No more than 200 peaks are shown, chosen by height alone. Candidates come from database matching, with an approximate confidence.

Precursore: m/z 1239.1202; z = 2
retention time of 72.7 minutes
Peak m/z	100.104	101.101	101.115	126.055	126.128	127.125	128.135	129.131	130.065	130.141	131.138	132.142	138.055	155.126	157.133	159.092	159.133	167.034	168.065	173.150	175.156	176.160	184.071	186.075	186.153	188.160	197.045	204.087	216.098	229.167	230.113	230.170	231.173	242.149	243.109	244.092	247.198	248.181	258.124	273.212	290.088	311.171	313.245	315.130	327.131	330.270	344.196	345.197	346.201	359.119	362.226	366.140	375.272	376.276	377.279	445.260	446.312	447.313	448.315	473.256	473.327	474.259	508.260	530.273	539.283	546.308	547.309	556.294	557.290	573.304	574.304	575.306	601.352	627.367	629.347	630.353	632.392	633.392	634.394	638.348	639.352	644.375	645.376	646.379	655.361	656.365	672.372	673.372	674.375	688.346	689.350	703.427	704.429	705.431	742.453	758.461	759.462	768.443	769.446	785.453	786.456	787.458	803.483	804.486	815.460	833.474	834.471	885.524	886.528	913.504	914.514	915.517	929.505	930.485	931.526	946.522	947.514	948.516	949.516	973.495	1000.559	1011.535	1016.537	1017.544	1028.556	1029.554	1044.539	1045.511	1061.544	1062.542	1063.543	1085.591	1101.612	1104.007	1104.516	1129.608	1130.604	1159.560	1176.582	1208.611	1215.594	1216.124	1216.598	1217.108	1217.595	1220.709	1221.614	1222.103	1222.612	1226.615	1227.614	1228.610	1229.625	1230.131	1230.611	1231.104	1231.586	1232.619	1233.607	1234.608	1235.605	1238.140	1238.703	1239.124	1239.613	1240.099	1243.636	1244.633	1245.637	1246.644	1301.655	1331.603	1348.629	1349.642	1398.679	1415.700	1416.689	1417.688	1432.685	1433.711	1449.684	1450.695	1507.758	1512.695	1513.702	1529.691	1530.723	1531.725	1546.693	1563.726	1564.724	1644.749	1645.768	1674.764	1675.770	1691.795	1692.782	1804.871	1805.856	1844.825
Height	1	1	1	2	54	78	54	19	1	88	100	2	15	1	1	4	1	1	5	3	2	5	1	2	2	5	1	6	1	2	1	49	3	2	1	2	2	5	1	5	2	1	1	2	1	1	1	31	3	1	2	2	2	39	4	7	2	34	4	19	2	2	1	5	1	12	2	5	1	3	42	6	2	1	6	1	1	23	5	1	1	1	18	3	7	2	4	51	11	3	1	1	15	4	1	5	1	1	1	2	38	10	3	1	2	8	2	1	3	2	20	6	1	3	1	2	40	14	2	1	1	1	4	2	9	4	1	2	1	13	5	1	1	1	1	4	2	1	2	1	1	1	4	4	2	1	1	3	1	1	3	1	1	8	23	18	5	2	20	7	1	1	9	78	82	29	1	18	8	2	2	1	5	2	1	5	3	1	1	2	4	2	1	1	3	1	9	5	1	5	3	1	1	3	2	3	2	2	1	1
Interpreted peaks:
376.276: y1 +K(+229.16)
447.313: y2 +A
633.392: y3 +W
704.429: y4 +A
833.474: y5 +E
947.514: y6 +N
1062.542: y7 +N(+0.98)
1176.582: y8 +N
1233.607: y9 +G
1348.629: y10 +D
1449.684: y11 +T
1563.726: y12 +N
1691.795: y13 +Q
1804.871: y14 +I
345.197: b1 +(+229.16)-D
473.256: b2 +Q
574.304: b3 +T
673.372: b4 +V
786.456: b5 +I
914.514: b6 +Q
1028.556: b7 +N
1129.608: b8 +T
1244.633: b9 +D
1301.655: b10 +G
1415.700: b11 +N
1530.723: b12 +N(+0.98)
815.460: y5-H2O
929.505: y6-H2O
930.485: y6-NH3
1044.539: y7-H2O
1045.511: y7-NH3
1159.560: y8-NH3
1215.594: y9-H2O
1331.603: y10-NH3
1546.693: y12-NH3
1674.764: y13-NH3
556.294: b3-H2O
655.361: b4-H2O
768.443: b5-H2O
1011.535: b7-NH3
1226.615: b9-H2O
1227.614: b9-NH3
1398.679: b11-NH3
1513.702: b12-NH3
445.260: a2
546.308: a3
645.376: a4
758.461: a5
1000.559: a7
1101.612: a8
1230.611: precursor-NH3++
1239.124: precursor++
216.098: int NT
230.113: int QT
242.149: int IQ
243.109: int QN
244.092: int NE
258.124: int AW
315.130: int NEA
359.119: int N(+0.98)NE
159.092: imm W
230.170: intact tag
126.128: tag reporter
127.125: tag reporter
128.135: tag reporter
129.131: tag reporter
130.141: tag reporter
131.138: tag reporter
132.142: tag reporter iso1
231.173: intact tag iso1
346.201: b1 iso1
377.279: y1 iso1
448.315: y2 iso1
474.259: b2 iso1
547.309: a3 iso1
575.306: b3 iso1
634.394: y3 iso1
646.379: a4 iso1
656.365: b4-H2O iso1
674.375: b4 iso1
705.431: y4 iso1
759.462: a5 iso1
769.446: b5-H2O iso1
787.458: b5 iso1
834.471: y5 iso1
915.517: b6 iso1
948.516: y6 iso1
949.516: y6 iso2
1029.554: b7 iso1
1063.543: y7 iso1
1130.604: b8 iso1
1228.610: b9-NH3 iso1
1231.104: precursor-NH3++ iso1
1234.608: y9 iso1
1235.605: y9 iso2
1245.637: b9 iso1
1246.644: b9 iso2
1349.642: y10 iso1
1450.695: y11 iso1
1531.725: b12 iso1
1564.724: y12 iso1
1675.770: y13-NH3 iso1
Hits:
  (+229.16)-DQTVIQNTDGNN(+0.98)NEAWAK(+229.16)	very high, 99%
Calculated mass: 2476.2236 Da | Intensity explained: 79% | Bond coverage: 17 of 17 | Protein: Serotransferrin (TF, Q29443) | Protein positions: 561-578

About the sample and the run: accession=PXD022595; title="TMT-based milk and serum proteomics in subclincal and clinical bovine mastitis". Source organism: Bos taurus. Recorded for this sample: material: serum. Digestion: trypsin. Instrument | Q Exactive.